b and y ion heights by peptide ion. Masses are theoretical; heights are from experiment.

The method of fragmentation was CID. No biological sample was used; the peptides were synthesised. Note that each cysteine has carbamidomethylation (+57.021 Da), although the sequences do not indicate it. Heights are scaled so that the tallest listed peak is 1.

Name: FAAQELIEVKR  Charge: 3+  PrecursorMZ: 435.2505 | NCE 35
152.1106,0.01 y2^2+
175.1190,0.01 y1
201.6448,0.01 y3^2+
219.1128,0.10 b2
266.1661,0.01 y4^2+
290.1499,0.01 b3
303.2139,0.01 y2
322.7081,0.01 y5^2+
379.2502,0.02 y6^2+
402.2823,0.01 y3
418.2085,0.01 b4
443.7715,0.02 y7^2+
507.8008,0.07 y8^2+
531.3250,0.02 y4
543.3193,1.00 y9^2+
547.2511,0.01 b5
578.8379,0.25 y10^2+
644.4090,0.01 y5
660.3351,0.01 b6
757.4930,0.01 y6
773.4192,0.01 b7
886.5356,0.01 y7
902.4618,0.01 b8
1001.5302,0.01 b9

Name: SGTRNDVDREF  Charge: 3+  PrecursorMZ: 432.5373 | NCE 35
145.0608,0.02 b2
166.0863,0.02 y1
201.6084,0.01 b4^2+
226.1186,0.01 y3^2+
246.1084,0.01 b3
258.6299,0.01 b5^2+
283.6321,0.02 y4^2+
295.1288,0.01 y2
316.1433,0.06 b6^2+
333.1663,0.06 y5^2+
365.6776,0.22 b7^2+
390.6798,0.01 y6^2+
402.2096,0.01 b4
423.1910,0.03 b8^2+
447.7012,0.01 y7^2+
451.2299,0.04 y3
501.2416,0.01 b9^2+
516.2525,0.01 b5
525.7518,0.02 y8^2+
566.2569,1.00 y4
576.2756,0.21 y9^2+
604.7864,0.07 y10^2+
631.2794,0.07 b6
665.3253,0.06 y5
730.3478,0.01 b7
780.3522,0.01 y6
845.3748,0.01 b8
894.3952,0.01 y7

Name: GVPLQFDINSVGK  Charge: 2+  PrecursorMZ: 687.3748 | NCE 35
204.1343,0.01 y2
254.1499,0.01 b3
303.2027,0.01 y3
309.1845,0.01 y6^2+
366.6980,0.01 y7^2+
367.2340,0.01 b4
390.2347,0.01 y4
440.2322,0.01 y8^2+
495.2926,0.02 b5
504.2614,0.02 y9^2+
504.2776,0.02 y5
560.8035,0.01 y10^2+
609.3299,1.00 y11^2+
617.3617,0.01 y6
642.3610,0.02 b6
732.3887,0.03 y7
757.3879,0.01 b7
870.4720,0.01 b8
879.4570,0.08 y8
984.5149,0.01 b9
1007.5156,0.05 y9
1071.5470,0.01 b10
1120.5997,0.01 y10
1170.6154,0.02 b11
1217.6525,0.02 y11
1227.6368,0.01 b12

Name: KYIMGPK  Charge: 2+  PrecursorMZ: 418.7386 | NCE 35
147.1128,0.02 y1
244.1656,0.03 y2
268.6487,0.01 b4^2+
273.1594,0.01 y5^2+
292.1656,0.03 b2
297.1594,0.01 b5^2+
301.1870,0.06 y3
345.6858,0.08 b6^2+
354.6911,0.03 y6^2+
405.2496,0.03 b3
432.2275,0.07 y4
536.2901,0.04 b4
545.3116,0.30 y5
593.3116,0.02 b5
690.3643,0.03 b6
708.3749,1.00 y6

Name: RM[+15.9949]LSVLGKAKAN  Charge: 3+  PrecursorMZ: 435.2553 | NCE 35
133.0608,0.03 y1
202.1186,0.01 y4^2+
204.0979,0.03 y2
209.1176,0.01 b3^2+
252.6336,0.11 b4^2+
266.1661,0.05 y5^2+
294.6768,0.18 y6^2+
302.1678,0.01 b5^2+
304.1438,0.03 b2
332.1928,0.03 y3
351.2189,0.38 y7^2+
358.7098,0.03 b6^2+
400.7531,0.03 y8^2+
403.2299,0.36 y4
417.2278,0.08 b3
444.2691,0.01 y9^2+
451.2680,0.01 b8^2+
500.8111,0.01 y10^2+
504.2599,0.21 b4
531.3250,0.12 y5
550.8340,0.09 b10^2+
574.3288,0.02 y11^2+
586.3526,0.14 b11^2+
588.3464,0.69 y6
603.3283,1.00 b5
701.4304,0.14 y7
716.4124,0.19 b6
773.4338,0.09 b7
800.4988,0.01 y8
887.5309,0.01 y9
901.5288,0.01 b8
972.5659,0.01 b9
1000.6149,0.01 y10

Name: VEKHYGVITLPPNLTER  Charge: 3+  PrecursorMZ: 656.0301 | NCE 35
203.1082,0.01 y3^2+
229.1183,0.01 b2
247.6397,0.01 b4^2+
304.1616,0.01 y2
329.1714,0.01 b5^2+
357.2133,0.01 b3
365.1981,0.02 y6^2+
405.2092,0.02 y3
407.2163,0.01 b7^2+
413.7245,0.51 y7^2+
463.7584,0.11 b8^2+
470.2665,0.03 y8^2+
494.2722,0.01 b4
514.2822,0.12 b9^2+
518.2933,0.01 y4
520.7904,0.02 y9^2+
570.8242,0.78 b10^2+
577.3324,0.02 y10^2+
619.3506,0.07 b11^2+
632.3362,0.02 y5
667.8770,0.01 b12^2+
714.3569,0.01 b6
729.3890,0.11 y6
736.9090,0.01 y13^2+
781.4405,0.01 b14^2+
805.4385,0.03 y14^2+
813.4254,0.03 b7
826.4418,1.00 y7
831.9643,0.02 b15^2+
869.4860,0.03 y15^2+
896.4856,0.02 b16^2+
926.5094,0.06 b8
939.5258,0.05 y8
1027.5571,0.02 b9
1040.5735,0.03 y9
1140.6411,0.12 b10
1153.6576,0.01 y10
1237.6940,0.01 b11